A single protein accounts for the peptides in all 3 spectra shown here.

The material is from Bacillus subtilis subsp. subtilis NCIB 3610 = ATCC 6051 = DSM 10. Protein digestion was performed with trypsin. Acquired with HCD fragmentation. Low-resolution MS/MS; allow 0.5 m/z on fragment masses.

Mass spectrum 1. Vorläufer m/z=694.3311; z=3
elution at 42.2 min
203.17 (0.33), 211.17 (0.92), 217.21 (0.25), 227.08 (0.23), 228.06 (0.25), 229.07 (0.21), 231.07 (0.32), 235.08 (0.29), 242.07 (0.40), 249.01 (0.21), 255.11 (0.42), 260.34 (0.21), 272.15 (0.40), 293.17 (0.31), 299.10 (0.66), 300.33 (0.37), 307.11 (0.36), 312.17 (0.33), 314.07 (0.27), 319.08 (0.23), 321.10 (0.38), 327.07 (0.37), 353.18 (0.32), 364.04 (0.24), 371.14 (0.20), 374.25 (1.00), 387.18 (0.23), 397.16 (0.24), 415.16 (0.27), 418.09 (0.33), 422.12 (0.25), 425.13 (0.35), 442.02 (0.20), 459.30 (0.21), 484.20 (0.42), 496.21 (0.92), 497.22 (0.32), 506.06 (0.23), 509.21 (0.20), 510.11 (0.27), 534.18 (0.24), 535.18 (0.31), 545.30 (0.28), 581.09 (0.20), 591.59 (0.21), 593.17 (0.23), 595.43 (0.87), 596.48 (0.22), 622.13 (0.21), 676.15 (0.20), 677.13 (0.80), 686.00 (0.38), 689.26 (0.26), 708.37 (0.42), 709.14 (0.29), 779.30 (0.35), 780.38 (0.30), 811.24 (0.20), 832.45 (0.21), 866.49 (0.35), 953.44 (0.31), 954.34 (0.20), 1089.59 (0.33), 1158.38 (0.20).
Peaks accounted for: {"242.07": "b3", "312.17": "y2", "371.14": "b4", "425.13": "y3", "496.21": "y4", "497.22": "y4 M+1", "534.18": "b5", "593.17": "y11 2+", "595.43": "y5", "596.48": "y5 M+1", "708.37": "y6", "779.30": "y7", "866.49": "y8", "953.44": "y9", "954.34": "y9 M+1"}
Leading candidate: GPSEYYEAAC[Carbamidomethyl]SSALVALHR (prob. 99%)

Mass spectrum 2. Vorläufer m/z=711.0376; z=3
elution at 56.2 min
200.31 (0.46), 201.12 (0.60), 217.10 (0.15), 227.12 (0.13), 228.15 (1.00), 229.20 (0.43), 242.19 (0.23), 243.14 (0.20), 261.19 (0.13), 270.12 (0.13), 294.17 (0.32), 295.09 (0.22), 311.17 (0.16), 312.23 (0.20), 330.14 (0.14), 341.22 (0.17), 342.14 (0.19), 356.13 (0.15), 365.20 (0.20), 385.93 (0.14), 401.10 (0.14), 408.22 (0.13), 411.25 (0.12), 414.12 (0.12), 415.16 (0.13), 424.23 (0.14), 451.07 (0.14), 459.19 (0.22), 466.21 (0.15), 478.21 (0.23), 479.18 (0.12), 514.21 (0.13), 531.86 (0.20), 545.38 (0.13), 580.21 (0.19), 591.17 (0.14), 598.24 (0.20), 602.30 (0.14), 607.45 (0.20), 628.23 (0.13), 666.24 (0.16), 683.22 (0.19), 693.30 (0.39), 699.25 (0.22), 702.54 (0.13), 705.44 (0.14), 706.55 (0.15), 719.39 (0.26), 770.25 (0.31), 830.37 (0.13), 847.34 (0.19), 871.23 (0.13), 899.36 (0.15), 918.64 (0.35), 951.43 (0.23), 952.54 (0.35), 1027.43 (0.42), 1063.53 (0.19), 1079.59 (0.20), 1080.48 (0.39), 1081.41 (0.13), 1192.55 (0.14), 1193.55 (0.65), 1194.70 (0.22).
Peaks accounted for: {"201.12": "b3 2+", "294.17": "y2", "365.20": "y3", "385.93": "b7 2+", "401.10": "b3", "424.23": "y8 2+", "478.21": "y4", "514.21": "b4 or b9 2+", "598.24": "b10-H2O 2+", "607.45": "b10 2+", "628.23": "b5", "699.25": "b6", "719.39": "y7", "770.25": "b7", "847.34": "y8", "899.36": "b8", "918.64": "y9", "1027.43": "b9"}
Leading candidate: DREINAAEQWAQGALIAFK (prob. 99%)

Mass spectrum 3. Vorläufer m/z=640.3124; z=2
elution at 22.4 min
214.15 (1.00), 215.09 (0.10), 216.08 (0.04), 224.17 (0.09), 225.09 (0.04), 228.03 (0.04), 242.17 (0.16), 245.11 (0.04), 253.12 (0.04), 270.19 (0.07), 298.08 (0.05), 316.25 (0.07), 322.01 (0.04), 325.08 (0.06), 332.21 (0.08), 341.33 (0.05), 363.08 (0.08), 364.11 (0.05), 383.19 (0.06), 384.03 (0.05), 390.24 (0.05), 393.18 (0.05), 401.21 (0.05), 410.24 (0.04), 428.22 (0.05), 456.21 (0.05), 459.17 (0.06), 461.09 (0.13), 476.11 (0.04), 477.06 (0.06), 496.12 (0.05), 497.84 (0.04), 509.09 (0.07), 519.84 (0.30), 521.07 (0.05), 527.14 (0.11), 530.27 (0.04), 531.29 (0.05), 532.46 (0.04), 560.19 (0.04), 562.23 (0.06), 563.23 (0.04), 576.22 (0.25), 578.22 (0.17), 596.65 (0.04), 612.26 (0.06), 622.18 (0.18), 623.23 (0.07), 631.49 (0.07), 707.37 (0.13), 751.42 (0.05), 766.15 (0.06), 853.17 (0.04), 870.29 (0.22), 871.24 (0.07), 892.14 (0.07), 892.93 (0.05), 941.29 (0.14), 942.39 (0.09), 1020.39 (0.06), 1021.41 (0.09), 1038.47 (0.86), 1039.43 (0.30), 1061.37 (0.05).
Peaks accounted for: {"214.15": "a2", "224.17": "b2-H2O", "242.17": "b2", "245.11": "y2-NH3", "322.01": "b3-NH3", "363.08": "y3", "393.18": "b4-NH3", "410.24": "b4", "459.17": "y4-H2O", "477.06": "y4", "519.84": "y9 2+", "560.19": "y5-H2O", "576.22": "y10 2+", "578.22": "y5", "707.37": "y6", "870.29": "y7", "871.24": "y7 M+1", "941.29": "y8", "942.39": "y8 M+1", "1020.39": "y9-H2O", "1021.41": "y9-NH3", "1038.47": "y9", "1039.43": "y9 M+1"}
Leading candidate: QIPAYETNTDK (prob. 99%)

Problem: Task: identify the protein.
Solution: Polyketide synthase PksR (pksR, O31784).